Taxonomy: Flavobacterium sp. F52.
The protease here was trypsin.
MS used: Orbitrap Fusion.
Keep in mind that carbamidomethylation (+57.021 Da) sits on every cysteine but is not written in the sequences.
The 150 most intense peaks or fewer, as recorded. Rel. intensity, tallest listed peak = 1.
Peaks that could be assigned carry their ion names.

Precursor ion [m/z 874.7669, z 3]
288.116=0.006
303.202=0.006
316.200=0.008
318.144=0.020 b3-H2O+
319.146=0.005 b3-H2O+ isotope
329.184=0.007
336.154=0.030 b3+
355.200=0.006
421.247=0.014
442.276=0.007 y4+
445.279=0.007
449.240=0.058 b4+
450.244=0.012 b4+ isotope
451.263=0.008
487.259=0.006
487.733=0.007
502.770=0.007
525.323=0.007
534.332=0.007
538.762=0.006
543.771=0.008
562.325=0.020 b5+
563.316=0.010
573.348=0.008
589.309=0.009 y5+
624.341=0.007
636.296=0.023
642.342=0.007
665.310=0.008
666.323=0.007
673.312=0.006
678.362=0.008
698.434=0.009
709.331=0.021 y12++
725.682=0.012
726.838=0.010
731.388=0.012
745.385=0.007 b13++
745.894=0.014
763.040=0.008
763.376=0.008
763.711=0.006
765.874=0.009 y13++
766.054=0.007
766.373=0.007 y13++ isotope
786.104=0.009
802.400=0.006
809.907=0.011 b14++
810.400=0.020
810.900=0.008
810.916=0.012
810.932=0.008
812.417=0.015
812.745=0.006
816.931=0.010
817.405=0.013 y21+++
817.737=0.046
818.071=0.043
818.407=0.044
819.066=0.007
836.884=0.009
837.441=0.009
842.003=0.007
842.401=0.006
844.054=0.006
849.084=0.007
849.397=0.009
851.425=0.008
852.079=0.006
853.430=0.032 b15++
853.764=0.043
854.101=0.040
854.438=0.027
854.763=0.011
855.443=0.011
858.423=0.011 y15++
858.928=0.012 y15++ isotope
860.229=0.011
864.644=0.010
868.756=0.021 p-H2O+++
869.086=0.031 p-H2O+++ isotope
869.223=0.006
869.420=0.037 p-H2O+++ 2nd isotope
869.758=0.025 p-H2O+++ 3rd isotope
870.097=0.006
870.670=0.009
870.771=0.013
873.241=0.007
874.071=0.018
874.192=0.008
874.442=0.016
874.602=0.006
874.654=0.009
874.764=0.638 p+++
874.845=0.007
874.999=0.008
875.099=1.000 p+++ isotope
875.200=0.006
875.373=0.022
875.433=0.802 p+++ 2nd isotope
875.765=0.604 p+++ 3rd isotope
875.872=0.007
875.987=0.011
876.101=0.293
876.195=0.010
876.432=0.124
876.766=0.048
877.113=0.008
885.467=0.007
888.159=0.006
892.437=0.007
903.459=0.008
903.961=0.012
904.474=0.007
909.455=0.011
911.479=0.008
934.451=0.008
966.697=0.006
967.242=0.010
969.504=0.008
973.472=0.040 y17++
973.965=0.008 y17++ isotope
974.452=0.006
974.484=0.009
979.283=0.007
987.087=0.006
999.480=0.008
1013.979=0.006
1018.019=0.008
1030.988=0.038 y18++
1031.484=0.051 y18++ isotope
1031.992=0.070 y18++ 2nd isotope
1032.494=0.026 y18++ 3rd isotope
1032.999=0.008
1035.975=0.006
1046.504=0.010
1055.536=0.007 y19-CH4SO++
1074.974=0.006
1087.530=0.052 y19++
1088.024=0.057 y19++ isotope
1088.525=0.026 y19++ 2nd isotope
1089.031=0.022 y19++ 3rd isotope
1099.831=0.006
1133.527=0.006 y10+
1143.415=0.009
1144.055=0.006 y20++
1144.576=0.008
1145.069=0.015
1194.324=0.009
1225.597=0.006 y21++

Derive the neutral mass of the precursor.
Result 2621.279 Da; calc: (m/z − 1.00728) × 3.

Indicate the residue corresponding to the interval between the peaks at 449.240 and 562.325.
The distance between the peaks is 113.085, which fits the residue mass of leucine or isoleucine (L/I), 113.084.

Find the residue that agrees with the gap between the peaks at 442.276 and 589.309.
Delta = 147.033; match: methionine (M) with oxidation (residue mass 147.035).

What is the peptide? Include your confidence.
- ATYLIDETGKIFHESVNDM(ox)PLGR (prob. 99%)